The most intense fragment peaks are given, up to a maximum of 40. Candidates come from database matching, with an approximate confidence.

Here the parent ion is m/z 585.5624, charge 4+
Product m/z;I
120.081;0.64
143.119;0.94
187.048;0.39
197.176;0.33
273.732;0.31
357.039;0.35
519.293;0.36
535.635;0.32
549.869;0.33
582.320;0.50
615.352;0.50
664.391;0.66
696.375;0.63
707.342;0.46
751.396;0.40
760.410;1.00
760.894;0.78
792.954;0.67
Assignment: HAELGQAIEQVYERLDAALGR (tentative)
Observed mass: 2338.220 Da
Ion assignments:
y13^2+	760.41
y10^2+	582.32
b7	707.34
y13-H2O^2+	751.40

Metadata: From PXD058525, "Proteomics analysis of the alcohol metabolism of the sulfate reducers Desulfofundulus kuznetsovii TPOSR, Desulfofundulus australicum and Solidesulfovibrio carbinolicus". Recorded for this sample: material: cells; genotype: wild type; treatment: electron donor: methanol; dose: 20 mM; medium: sulfate basal medium with cobalt and vitamin B12; time: mid-exponential phase. The protease used was trypsin. Instrument: Orbitrap Exploris 480 (fragmentation by HCD).